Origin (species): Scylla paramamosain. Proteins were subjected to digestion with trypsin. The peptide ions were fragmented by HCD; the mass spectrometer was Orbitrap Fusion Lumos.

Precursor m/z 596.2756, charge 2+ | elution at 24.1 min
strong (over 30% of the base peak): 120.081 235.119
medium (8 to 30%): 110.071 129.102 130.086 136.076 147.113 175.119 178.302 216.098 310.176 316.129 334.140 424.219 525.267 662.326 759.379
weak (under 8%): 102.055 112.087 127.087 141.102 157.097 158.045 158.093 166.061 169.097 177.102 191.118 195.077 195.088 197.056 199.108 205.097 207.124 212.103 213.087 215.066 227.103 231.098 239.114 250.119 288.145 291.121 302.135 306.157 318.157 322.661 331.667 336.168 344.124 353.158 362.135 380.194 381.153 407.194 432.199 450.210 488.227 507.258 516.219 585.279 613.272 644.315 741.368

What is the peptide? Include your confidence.
- [Formyl]-EGFAPHTNYK, 90%

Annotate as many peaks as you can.
102.055 [imm(E)] | 110.071 [imm(H)] | 120.081 [imm(F)] | 129.102 [y1-H2O] | 130.086 [y1-NH3] | 136.076 [imm(Y)] | 141.102 [int AP-CO] | 147.113 [y1] | 158.045 [b1] | 169.097 [int AP] | 177.102 [int GF-CO] | 197.056 [b2-H2O] | 205.097 [int GF] | 207.124 [int PH-CO] | 215.066 [b2] | 216.098 [int TN] | 235.119 [int PH] | 239.114 [int HT] | 306.157 [int APH] | 310.176 [y2] | 318.157 [int PHT-H2O] | 322.661 [y5-H2O(2+)] | 331.667 [y5(2+)] | 336.168 [int PHT] | 344.124 [b3-H2O] | 353.158 [int HTN] | 362.135 [b3] | 380.194 [y6(2+)] | 407.194 [y3-NH3] | 424.219 [y3] | 450.210 [int PHTN] | 507.258 [y4-H2O] | 516.219 [int HTNY] | 525.267 [y4] | 613.272 [int PHTNY] | 644.315 [y5-H2O] | 662.326 [y5] | 741.368 [y6-H2O] | 759.379 [y6]

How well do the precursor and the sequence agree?
Since the calculated m/z is 596.2751, the error works out to +0.8 ppm.

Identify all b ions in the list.
b1, b2 and b3.

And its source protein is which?
Tyrosinase copper-binding domain-containing protein (O3P69_004988, A0AAW0UDF1), residues 267 to 276 (not unique: other genes encoding it, 3).